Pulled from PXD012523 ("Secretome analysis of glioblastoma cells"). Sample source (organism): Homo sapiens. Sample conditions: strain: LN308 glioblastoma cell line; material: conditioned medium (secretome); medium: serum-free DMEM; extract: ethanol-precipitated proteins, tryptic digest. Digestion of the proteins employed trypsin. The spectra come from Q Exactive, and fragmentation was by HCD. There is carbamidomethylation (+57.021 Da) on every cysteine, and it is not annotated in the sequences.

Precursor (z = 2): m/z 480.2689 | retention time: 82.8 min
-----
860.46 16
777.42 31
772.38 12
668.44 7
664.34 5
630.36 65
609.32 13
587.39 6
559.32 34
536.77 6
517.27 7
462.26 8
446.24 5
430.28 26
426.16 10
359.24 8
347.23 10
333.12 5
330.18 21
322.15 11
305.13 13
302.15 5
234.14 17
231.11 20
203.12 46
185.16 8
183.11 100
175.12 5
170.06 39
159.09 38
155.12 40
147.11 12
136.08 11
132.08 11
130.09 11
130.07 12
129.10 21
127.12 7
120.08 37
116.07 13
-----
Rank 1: [Delta:H(2)C(2)]-VGFAEAARL - weak, 45%
Precursor neutral mass: 958.523 Da
Assignments: 120.08 (F immonium), 155.12 (a2+), 183.11 (b2+), 330.18 (b3+), 359.24 (y3+), 430.28 (y4+), 559.32 (y5+), 630.36 (y6+), 777.42 (y7+)